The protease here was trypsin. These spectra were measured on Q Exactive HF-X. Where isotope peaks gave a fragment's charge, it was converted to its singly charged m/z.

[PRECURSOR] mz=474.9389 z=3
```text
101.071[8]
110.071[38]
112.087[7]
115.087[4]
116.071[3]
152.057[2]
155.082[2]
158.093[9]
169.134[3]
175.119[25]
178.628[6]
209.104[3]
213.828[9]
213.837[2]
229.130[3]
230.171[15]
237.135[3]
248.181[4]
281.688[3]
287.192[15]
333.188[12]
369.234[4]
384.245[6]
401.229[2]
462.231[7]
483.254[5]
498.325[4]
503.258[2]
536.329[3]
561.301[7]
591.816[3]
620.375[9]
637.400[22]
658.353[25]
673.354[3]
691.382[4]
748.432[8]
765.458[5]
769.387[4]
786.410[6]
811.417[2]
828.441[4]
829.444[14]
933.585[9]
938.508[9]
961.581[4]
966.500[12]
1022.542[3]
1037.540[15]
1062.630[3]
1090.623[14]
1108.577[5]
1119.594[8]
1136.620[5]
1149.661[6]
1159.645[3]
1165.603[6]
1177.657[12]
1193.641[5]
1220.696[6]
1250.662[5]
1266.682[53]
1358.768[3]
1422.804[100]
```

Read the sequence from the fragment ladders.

Since the precursor at m/z 474.9389 has charge 3+, its neutral mass is 1421.795 Da.

y series | from C-terminus | start H2O + H+ (19.018):
y1 175.119: +156.101 = R
y3 333.188: +158.069 = maybe A + S, or G + T; order not shown
y4 462.231: +129.043 = E
y5 561.301: +99.070 = V
y6 658.353: +97.052 = P
y7 786.410: +128.057 = Q
y? 1136.620: +350.210 = an unresolved gap
Going from the last y ion to the whole peptide (MH+): 286.18 = G with the terminal +229.16

Reading from the N-terminal end, the b series starts at a proton (1.007):
b1 287.192: +286.185 = G with the terminal +229.16
b2 384.245: +97.053 = P
b4 637.400: +253.155 = maybe P + R; order not shown
b5 765.458: +128.058 = Q
b7 961.581: +196.123 = maybe P + V; order not shown
b8 1090.623: +129.042 = E
b9 1177.657: +87.034 = S
From the final b ion to the whole peptide (MH+ minus water): 227.13 = maybe A + R, or L/I + N, or Q + V; order not shown

Given the precursor mass, the b ion at 1177.657 and the y ion at 175.119 break bonds that are 71.03 apart: A

Putting the steps together: [TMT6plex]-GP[253.155 Da]QPVESAR. This is not a full sequence.

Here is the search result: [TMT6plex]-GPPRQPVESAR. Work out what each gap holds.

Gap 253.155 -> PR (253.154)
Whole peptide: calculated 1421.794 Da, measured 1421.795.

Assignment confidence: 99%
Fragment matches:
m/z 101.07: immonium Q
m/z 112.09: immonium R-NH3
m/z 158.09: y1-NH3
m/z 175.12: y1
m/z 229.13: y2-NH3
m/z 230.17: cleaved tag
m/z 287.19: b1
m/z 333.19: y3
m/z 384.25: b2
m/z 462.23: y4
m/z 561.30: y5
m/z 620.38: b4-NH3
m/z 637.40: b4
m/z 658.35: y6
m/z 748.43: b5-NH3
m/z 765.46: b5
m/z 769.39: y7-NH3
m/z 786.41: y7
m/z 933.59: a7
m/z 961.58: b7
m/z 1022.54: y9-NH3
m/z 1062.63: a8
m/z 1090.62: b8
m/z 1119.59: y10-NH3
m/z 1136.62: y10
m/z 1149.66: a9
m/z 1159.65: b9-H2O
m/z 1177.66: b9
m/z 1422.80: parent